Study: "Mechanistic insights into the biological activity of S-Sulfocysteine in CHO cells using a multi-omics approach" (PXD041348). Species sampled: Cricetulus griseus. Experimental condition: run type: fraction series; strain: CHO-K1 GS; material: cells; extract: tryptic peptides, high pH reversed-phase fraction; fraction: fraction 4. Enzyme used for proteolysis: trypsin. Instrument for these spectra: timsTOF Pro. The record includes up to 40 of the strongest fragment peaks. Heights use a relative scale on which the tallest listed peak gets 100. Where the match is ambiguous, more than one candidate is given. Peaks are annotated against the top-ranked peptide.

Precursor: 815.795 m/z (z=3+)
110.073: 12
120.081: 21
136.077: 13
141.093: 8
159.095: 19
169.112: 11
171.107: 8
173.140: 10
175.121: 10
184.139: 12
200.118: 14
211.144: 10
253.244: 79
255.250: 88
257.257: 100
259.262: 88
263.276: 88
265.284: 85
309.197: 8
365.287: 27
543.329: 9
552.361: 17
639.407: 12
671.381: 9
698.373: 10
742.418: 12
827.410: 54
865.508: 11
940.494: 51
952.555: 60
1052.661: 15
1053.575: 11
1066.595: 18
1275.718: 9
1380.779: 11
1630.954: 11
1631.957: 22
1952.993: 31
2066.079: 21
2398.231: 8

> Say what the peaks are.
952.56	y9
827.41	b4
940.49	b5
1066.60	y10
136.08	immonium Y
742.42	y7
865.51	y16-18^2
1053.58	b6
175.12	y1
698.37	b3
543.33	y5
1275.72	y12-18
671.38	y6

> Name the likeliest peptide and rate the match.
(+304.21)-TYEELLVNLNPIAQPLASR (secure, 99%)